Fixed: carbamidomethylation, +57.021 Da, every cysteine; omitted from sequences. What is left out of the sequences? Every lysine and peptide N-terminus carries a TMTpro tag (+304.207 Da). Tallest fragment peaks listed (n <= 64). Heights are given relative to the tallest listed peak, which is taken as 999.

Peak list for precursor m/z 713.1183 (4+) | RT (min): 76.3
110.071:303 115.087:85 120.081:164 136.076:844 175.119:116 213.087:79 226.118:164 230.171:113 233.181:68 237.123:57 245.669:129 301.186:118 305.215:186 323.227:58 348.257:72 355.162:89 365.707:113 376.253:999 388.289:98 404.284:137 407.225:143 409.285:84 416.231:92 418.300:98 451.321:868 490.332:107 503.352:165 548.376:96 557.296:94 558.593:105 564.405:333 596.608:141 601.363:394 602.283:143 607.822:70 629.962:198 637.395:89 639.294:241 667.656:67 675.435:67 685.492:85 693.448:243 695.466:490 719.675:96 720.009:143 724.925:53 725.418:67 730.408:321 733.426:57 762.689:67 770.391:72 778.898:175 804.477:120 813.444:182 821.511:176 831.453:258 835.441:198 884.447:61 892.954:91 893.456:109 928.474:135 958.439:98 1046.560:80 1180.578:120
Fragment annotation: 376.253 [b1]; 451.321 [y1]; 136.076 [immonium Y]; 601.363 [b3]; 564.405 [y2]; 730.408 [b4]; 831.453 [b5]; 693.448 [y3]; 835.441 [y12^2]; 305.215 [tag ion]; 813.444 [b5-18]; 821.511 [y4]; 778.898 [y11^2]; 226.118 [internal PQ]; 928.474 [y14^2]; 804.477 [y4-17]; 1180.578 [b8]; 893.456 [y13^2 13C]; 892.954 [y13^2]; 355.162 [internal PQE]; 348.257 [a1]; 770.391 [y11-17^2]; 675.435 [y3-18]; 884.447 [y13-17^2]
Interpretation: APQETYADIGGLDNQIQEIK and a calcium ion in place of two protons (+37.947 Da), position not fixed by the fragments
How sure: strong, 90%
Source protein: 26S proteasome regulatory subunit 4 (PSMC1, P62191); Residues: 179-198; Taxon: Homo sapiens

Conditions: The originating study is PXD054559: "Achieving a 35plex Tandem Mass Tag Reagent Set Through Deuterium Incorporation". Taxonomy: Homo sapiens. The study extends TMTpro isobaric tagging to a 35-plex set by adding deuterium-containing reporter variants, normalising non-deuterated and deuterated channels as separate sub-plexes joined by a bridge channel. The approach was applied to compare protein expression between human cell lines and to a cysteine chemoproteomics experiment for compounds binding Pin1 cysteine-113. Sample conditions: material: cells. The protein sample was treated with trypsin for digestion. Fragment ions were generated by HCD.